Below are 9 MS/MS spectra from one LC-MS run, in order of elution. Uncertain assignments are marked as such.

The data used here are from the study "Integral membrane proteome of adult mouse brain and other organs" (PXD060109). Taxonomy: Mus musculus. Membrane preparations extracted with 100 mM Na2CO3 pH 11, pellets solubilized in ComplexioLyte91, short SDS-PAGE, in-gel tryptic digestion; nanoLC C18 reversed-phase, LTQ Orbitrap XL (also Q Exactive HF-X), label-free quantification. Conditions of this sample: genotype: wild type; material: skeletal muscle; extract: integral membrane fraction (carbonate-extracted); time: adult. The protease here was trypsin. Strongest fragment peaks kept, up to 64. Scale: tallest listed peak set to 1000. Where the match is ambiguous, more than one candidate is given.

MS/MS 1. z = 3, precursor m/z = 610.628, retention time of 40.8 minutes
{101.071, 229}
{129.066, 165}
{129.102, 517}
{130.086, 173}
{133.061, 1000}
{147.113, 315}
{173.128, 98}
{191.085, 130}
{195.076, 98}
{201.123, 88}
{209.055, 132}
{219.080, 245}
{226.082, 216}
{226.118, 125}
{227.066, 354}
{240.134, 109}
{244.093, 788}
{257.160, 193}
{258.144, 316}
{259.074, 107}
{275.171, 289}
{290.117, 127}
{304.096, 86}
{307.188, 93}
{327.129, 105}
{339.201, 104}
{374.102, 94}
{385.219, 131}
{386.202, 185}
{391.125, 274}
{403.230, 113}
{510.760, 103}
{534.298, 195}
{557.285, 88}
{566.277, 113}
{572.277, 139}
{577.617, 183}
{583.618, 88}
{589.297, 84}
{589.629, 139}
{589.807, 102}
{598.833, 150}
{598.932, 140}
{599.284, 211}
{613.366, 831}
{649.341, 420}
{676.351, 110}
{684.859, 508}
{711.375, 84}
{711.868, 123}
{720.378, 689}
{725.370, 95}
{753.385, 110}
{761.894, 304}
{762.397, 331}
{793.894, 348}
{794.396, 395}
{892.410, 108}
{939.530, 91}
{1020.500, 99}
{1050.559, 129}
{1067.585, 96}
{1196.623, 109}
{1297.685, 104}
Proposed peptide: DQM[+15.9949]AATEQD[-18.0106]KTPLQQK [moderate, 65%]; alternatively DQM[+15.9949]AATEQDKT[-18.0106]PLQQK [very weak, 25%]
Peak annotations, assuming the first:
101.071  imm Q
129.102  y1-H2O+
130.086  y1-NH3+
147.113  y1+
191.085  M[+15.9949]A-CO internal
219.080  M[+15.9949]A internal
226.082  b2-H2O+
226.118  D[-18.0106]K internal
227.066  b2-NH3+
244.093  b2+
257.160  y2-H2O+
258.144  y2-NH3+
275.171  y2+
290.117  M[+15.9949]AA internal
307.188  y5++
327.129  b3-CH4SO+
339.201  PLQ internal
374.102  b3-NH3+
385.219  y3-H2O+
386.202  y3-NH3+
391.125  b3+
403.230  y3+
534.298  y9++
589.297  p-CH4SO+++
589.629  p-CH4SO+++ isotope
589.807  y10-H2O++
613.366  y5+
649.341  y11++
676.351  y12-NH3++
684.859  y12++
711.375  y13-H2O++
711.868  y13-NH3++
720.378  y13++
761.894  y14-CH4SO++
762.397  y14-CH4SO++ isotope
793.894  y14++
794.396  y14++ isotope
939.530  y8+
1050.559  y9-NH3+
1067.585  y9+
1196.623  y10+
1297.685  y11+

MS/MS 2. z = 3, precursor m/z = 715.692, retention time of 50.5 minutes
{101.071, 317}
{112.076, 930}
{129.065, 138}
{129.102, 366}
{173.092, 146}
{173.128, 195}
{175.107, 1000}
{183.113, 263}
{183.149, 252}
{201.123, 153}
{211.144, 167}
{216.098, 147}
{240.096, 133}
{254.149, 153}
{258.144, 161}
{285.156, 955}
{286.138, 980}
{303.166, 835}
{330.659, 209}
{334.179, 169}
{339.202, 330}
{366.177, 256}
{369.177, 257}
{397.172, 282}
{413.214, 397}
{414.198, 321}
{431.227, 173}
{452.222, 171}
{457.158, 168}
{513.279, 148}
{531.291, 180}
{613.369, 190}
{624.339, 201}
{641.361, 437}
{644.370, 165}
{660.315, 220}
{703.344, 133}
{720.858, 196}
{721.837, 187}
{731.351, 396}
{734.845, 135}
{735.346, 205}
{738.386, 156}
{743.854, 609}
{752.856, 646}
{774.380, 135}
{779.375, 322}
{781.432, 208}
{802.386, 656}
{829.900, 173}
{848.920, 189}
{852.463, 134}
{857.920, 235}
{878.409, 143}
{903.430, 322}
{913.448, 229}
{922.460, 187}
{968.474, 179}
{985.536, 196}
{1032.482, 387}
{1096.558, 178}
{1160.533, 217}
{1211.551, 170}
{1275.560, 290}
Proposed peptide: no peptide assigned

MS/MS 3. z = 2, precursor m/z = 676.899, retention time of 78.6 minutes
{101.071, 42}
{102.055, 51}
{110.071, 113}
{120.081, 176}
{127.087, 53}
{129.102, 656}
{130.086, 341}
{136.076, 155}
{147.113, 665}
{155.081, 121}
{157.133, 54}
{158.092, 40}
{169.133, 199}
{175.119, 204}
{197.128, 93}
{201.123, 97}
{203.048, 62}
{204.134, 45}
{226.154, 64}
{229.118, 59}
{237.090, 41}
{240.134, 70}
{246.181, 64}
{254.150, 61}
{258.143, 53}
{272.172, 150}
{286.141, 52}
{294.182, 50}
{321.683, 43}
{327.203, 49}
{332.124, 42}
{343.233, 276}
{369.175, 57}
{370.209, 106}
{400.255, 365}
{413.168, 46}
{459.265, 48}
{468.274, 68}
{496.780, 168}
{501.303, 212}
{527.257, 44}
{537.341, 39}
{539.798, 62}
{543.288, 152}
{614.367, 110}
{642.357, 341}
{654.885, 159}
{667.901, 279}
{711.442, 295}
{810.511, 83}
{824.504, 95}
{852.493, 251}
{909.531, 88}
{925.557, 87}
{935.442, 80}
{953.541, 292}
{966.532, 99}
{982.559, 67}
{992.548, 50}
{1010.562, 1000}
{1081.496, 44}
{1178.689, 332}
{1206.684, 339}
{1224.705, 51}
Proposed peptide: [+27.9949]-VGTTRVPLTGPVK [moderate, 65%]; alternatively VGTT[+27.9949]RVPLTGPVK [very weak, 15%]; alternatively other [very weak, 20%]
Peak annotations, assuming the first:
127.087  GP-CO internal
129.102  y1-H2O+
130.086  y1-NH3+
147.113  y1+
155.081  GP internal
169.133  VP-CO internal
197.128  VP internal
246.181  y2+
254.150  GPV internal
258.143  a3+
286.141  b3+
321.683  b6++
343.233  y3+
369.175  b4-H2O+
370.209  b7++
400.255  y4+
496.780  b10-H2O++
501.303  y5+
543.288  b5+
642.357  b6+
711.442  y7+
810.511  y8+
824.504  a8+
852.493  b8+
953.541  b9+
992.548  b10-H2O+
1010.562  b10+
1178.689  a12+
1206.684  b12+

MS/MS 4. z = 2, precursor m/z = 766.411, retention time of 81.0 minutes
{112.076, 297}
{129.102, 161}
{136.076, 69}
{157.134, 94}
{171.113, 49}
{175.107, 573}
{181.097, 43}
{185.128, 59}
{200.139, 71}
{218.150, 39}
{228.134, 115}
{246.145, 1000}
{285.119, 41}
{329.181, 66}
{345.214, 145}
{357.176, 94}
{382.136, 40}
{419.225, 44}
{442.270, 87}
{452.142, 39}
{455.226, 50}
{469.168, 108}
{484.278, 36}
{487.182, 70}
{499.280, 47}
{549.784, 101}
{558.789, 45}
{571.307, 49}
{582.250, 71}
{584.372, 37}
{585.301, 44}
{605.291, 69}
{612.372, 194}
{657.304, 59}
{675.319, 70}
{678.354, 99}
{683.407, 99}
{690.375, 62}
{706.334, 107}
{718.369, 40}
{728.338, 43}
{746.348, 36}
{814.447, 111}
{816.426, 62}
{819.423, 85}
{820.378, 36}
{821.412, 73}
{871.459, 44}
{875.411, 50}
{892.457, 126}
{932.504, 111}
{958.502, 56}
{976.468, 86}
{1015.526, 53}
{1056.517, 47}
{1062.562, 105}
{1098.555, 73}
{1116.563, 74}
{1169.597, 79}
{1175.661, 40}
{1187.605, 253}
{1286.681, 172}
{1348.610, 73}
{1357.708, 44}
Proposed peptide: unassigned

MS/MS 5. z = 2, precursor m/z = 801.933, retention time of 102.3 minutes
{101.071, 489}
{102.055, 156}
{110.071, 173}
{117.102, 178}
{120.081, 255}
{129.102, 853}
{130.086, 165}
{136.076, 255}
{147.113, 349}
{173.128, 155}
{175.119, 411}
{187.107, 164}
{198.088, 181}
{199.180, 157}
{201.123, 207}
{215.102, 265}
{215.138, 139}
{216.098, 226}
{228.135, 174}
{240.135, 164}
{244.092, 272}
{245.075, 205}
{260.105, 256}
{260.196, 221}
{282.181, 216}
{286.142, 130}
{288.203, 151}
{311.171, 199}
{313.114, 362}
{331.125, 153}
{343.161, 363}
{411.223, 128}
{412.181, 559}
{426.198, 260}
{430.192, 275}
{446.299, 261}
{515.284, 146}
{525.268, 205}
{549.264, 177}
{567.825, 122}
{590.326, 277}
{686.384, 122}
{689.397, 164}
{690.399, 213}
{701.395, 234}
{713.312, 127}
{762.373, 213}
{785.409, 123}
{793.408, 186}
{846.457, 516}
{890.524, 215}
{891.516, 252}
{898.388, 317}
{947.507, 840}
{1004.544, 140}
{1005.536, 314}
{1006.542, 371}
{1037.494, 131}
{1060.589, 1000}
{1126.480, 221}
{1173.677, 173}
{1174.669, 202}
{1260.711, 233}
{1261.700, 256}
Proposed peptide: VDQSILTGES[+27.9949]VSVIK [moderate, 80%]; alternatively other [very weak, 20%]
Peak annotations:
101.071  imm Q
102.055  imm E
129.102  y1-H2O+
130.086  y1-NH3+
147.113  y1+
187.107  a2+
215.102  b2+
260.196  y2+
313.114  DQS-H2O internal
331.125  DQS internal
343.161  b3+
412.181  b4-H2O+
430.192  b4+
446.299  y4+
525.268  b5-H2O+
686.384  y13-NH3++
793.408  p-NH3++
846.457  y8+
947.507  y9+
1060.589  y10+
1173.677  y11+
1260.711  y12+

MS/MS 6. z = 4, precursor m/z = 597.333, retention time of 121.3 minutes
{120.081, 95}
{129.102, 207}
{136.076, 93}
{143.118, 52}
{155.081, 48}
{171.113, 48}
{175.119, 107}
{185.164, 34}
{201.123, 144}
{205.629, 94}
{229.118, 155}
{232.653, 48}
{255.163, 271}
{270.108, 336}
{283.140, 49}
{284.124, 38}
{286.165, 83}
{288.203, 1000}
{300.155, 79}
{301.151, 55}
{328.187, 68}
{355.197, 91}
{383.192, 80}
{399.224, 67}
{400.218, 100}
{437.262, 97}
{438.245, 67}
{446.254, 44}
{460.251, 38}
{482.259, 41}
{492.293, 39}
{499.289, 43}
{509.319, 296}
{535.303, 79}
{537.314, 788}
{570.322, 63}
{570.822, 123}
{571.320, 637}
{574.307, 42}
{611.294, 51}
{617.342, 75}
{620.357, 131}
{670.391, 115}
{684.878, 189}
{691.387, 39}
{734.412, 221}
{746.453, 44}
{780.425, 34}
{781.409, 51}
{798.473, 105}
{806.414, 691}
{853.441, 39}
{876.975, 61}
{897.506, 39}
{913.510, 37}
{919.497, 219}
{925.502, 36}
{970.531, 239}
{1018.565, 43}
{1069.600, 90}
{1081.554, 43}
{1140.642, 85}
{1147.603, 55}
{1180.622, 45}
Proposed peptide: ARD[-18.0106]IVPGDIVEVAVGDKVPADIR [weak, 45%]; alternatively ARD[-18.0106]IVPGDIVEVAVGDKVPADLR [weak, 45%]; alternatively other [very weak, 10%]
Peak annotations, assuming the first:
143.118  VA-CO internal
155.081  PG internal
171.113  VA internal
175.119  y1+
201.123  DI-CO internal
229.118  DI internal
270.108  PGD internal
284.124  PAD internal
286.165  y5++
288.203  y2+
300.155  EVA internal
301.151  GDK internal
328.187  DIV internal
383.192  PGDI internal
399.224  VEVA internal
400.218  VGDK internal
438.245  b4+
460.251  b9++
482.259  PGDIV internal
509.319  a5+
535.303  y10++
537.314  b5+
570.822  y11++
571.320  y5+
574.307  b11++
617.342  y18+++
620.357  y12++
670.391  y6+
684.878  y13++
691.387  b7+
734.412  y14++
806.414  b8+
876.975  y17++
913.510  y8+
919.497  b9+
925.502  y18++
970.531  y9+
1018.565  b10+
1069.600  y10+
1140.642  y11+
1147.603  b11+

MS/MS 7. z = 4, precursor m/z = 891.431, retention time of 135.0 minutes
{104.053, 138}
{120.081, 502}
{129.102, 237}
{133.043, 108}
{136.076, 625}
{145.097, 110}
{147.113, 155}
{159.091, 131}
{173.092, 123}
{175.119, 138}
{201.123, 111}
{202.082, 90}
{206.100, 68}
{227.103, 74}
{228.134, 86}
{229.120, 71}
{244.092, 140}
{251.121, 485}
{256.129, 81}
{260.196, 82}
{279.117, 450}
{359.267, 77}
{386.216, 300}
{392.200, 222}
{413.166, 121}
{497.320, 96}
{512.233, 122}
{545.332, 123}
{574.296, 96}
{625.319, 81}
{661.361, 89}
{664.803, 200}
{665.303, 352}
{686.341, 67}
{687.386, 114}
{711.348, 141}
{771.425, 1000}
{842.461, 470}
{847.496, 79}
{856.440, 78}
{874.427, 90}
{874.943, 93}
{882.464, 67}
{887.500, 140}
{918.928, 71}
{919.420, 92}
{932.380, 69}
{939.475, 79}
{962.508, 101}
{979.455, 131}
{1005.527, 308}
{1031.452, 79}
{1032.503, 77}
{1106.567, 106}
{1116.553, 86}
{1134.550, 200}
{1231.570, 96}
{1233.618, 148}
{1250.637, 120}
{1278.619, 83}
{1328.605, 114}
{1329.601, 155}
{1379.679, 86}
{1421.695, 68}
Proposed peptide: MFIIDKVDGDVC[+57.0215]SLNEFSITGS[+27.9949]TYAPEGEVLK [very weak, 30%]; alternatively MFIIDKVDGDVC[+57.0215]SLNEFSIT[+27.9949]GSTYAPEGEVLK [very weak, 5%]; alternatively other [moderate, 65%]
Peak annotations, assuming the first:
104.053  imm M
120.081  imm F
129.102  y1-H2O+
133.043  imm C(cam)
136.076  imm Y
147.113  y1+
201.123  SL internal
227.103  PE internal
228.134  LN internal
229.120  ID internal
244.092  NE internal
251.121  a2+
260.196  y2+
279.117  b2+
359.267  y3+
386.216  y7++
392.200  b3+
413.166  PEGE internal
512.233  PEGEV internal
545.332  y5+
625.319  PEGEVL internal
771.425  y7+
842.461  y8+
918.928  b16++
962.508  b8+
1005.527  y9+
1106.567  y10+
1134.550  b10+
1233.618  b11+
1278.619  y12+
1379.679  y13+

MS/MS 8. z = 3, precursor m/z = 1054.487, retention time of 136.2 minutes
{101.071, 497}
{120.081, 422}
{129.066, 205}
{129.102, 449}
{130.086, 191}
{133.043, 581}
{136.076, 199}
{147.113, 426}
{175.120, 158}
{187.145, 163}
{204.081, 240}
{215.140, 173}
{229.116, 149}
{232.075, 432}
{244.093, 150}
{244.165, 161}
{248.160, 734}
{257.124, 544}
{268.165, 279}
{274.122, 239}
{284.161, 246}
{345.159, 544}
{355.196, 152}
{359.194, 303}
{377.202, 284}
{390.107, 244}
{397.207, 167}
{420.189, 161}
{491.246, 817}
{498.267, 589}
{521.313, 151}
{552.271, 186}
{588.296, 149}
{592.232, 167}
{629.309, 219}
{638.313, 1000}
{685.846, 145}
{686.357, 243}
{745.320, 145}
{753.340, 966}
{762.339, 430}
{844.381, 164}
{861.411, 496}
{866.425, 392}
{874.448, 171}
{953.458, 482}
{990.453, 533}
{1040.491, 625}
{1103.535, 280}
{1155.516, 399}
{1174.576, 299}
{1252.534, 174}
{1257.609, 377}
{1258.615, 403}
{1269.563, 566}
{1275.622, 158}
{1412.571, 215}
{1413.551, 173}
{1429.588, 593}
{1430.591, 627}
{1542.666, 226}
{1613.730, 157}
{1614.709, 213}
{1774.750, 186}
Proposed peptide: AGQYD[+57.0215]GLVELATIC[+57.0215]ALC[+57.0215]NDSSLDFNETK [moderate, 70%]; alternatively other [very weak, 30%]
Peak annotations:
101.071  a2+
120.081  imm F
129.066  b2+
129.102  y1-H2O+
130.086  y1-NH3+
133.043  imm C(cam)
136.076  imm Y
147.113  y1+
187.145  TI-CO internal
204.081  C[+57.0215]A-CO internal
215.140  TI internal
229.116  VE internal
232.075  C[+57.0215]A internal
244.093  NE internal
248.160  y2+
257.124  b3+
274.122  IC[+57.0215] internal
345.159  IC[+57.0215]A internal
359.194  y3-H2O+
377.202  y3+
390.107  C[+57.0215]ND internal
420.189  b4+
491.246  y4+
592.232  b5+
638.313  y5+
745.320  b7-NH3+
753.340  y6+
762.339  b7+
844.381  b8-NH3+
861.411  b8+
866.425  y7+
953.458  y8+
990.453  b9+
1040.491  y9+
1103.535  b10+
1155.516  y10+
1174.576  b11+
1252.534  y11-NH3+
1257.609  b12-H2O+
1258.615  b12-H2O+ isotope
1269.563  y11+
1275.622  b12+
1412.571  y12-NH3+
1429.588  y12+
1430.591  y12+ isotope
1542.666  y13+

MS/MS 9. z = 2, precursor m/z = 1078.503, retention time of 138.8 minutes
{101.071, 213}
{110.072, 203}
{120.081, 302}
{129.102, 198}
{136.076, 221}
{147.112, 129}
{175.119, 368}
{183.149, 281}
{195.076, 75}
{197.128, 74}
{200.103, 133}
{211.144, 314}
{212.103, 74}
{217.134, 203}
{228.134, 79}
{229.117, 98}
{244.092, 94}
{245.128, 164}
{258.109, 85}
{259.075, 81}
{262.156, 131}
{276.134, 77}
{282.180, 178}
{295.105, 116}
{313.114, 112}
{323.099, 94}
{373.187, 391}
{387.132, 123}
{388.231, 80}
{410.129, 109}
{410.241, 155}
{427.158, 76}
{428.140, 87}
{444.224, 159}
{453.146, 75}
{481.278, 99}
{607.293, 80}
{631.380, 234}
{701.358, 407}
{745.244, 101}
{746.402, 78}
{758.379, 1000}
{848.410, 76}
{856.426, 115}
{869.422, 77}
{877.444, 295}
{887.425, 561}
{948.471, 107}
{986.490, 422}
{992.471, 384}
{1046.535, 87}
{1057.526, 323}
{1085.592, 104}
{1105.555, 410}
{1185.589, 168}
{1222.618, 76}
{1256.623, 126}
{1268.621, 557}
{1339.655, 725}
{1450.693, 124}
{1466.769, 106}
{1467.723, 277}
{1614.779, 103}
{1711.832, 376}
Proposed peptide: GDGTNPFQAYLDMDLT[+27.9949]LTR [weak, 45%]; alternatively GDGTNPFQAYLDMDLTLT[+27.9949]R [weak, 45%]
Peak annotations, assuming the first:
101.071  imm Q
120.081  imm F
136.076  imm Y
175.119  y1+
313.114  b4-H2O+
373.187  PFQ internal
427.158  b5-H2O+
428.140  b5-NH3+
444.224  PFQA internal
631.380  y5+
746.402  y6+
856.426  y14++
877.444  y7+
992.471  y8+
1105.555  y9+
1268.621  y10+
1339.655  y11+
1450.693  y12-NH3+
1467.723  y12+
1614.779  y13+
1711.832  y14+